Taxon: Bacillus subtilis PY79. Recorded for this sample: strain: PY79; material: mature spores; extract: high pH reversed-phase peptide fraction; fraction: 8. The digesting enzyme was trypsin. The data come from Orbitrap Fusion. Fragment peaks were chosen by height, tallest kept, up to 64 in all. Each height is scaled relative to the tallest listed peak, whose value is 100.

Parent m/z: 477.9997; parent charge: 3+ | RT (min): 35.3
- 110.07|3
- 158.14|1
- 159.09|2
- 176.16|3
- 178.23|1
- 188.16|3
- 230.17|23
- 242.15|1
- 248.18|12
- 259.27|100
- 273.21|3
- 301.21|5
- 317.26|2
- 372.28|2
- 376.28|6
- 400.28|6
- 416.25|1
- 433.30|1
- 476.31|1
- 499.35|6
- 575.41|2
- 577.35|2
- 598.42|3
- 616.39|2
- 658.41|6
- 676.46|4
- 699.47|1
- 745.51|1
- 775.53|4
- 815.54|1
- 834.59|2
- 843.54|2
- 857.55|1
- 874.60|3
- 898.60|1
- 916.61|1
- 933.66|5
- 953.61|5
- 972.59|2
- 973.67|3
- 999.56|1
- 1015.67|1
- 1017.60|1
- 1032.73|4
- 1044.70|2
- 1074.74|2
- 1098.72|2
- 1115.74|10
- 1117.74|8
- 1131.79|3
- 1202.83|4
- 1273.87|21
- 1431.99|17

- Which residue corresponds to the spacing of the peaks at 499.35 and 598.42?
  The spacing comes out at 99.07. That corresponds to valine (V), residue mass 99.07.

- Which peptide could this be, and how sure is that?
  (tmt)-AVVVTK(tmt)K(tmt) [near certain]

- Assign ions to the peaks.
  230.17 is whole tag, 273.21 is a1, 301.21 is b1, 372.28 is a2, 376.28 is y1, 400.28 is b2, 499.35 is b3, 598.42 is b4, 699.47 is b5, 834.59 is y3, 933.66 is y4, 1032.73 is y5, 1131.79 is y6, 1431.99 is precursor

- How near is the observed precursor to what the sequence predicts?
  The calculated m/z is 478.0004, so the error is -1.4 ppm.

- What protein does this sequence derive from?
  L-cystine-binding protein TcyA (tcyA, P42199), residues 133 to 139.

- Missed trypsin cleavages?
  Cleavage did not occur after K6; the total is 1.

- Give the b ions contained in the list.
  b1, b2, b3, b4 and b5.